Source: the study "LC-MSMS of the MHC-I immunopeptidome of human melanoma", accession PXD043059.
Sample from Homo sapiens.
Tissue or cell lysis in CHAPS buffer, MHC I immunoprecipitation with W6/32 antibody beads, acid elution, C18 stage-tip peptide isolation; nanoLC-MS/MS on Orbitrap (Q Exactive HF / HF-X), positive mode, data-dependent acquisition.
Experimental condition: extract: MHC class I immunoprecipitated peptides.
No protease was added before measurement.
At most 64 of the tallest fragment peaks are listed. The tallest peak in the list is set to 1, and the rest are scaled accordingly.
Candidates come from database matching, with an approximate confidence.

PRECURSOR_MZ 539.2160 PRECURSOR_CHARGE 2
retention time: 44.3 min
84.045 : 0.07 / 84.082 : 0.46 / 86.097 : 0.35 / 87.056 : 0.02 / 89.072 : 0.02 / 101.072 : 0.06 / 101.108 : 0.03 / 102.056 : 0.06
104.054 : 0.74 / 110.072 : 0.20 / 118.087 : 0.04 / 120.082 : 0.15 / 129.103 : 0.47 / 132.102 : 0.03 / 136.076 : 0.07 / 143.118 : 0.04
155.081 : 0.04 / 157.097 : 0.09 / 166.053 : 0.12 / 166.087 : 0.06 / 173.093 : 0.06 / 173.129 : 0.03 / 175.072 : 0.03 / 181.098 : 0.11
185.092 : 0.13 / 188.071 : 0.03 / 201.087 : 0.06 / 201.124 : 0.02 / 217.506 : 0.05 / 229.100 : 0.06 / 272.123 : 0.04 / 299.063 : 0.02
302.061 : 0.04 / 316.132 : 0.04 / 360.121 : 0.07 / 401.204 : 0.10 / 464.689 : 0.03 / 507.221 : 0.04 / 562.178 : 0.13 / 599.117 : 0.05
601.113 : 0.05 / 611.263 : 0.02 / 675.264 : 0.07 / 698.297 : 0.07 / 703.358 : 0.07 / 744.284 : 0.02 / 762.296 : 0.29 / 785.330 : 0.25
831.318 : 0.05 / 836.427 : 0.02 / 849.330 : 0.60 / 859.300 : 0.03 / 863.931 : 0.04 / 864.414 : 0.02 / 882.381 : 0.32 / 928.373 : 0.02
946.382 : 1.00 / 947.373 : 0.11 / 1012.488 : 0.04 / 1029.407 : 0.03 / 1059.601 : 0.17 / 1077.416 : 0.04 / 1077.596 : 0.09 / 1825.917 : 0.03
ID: MPSQM[+15.9949]EHAM
Est. probability: 60%
Also possible: MPSQMEHAM[+15.9949] (25%); other (15%)
These differ only in where the modification sits.
Protein: Protein S100-A10 (S100A10, P60903)
Protein's organism: Homo sapiens
Measured neutral mass: 1076.417 Da
Fragment assignments, taking the likeliest candidate:
84.045 → imm(E-H2O)
101.072 → imm(Q)
102.056 → imm(E)
104.054 → imm(M)
110.072 → imm(H)
229.100 → b2
316.132 → b3
464.689 → b8++
698.297 → y6-CH4SO
744.284 → y6-H2O
762.296 → y6
785.330 → y7-CH4SO
831.318 → y7-H2O
849.330 → y7
882.381 → y8-CH4SO
928.373 → b8
946.382 → y8
1077.416 → p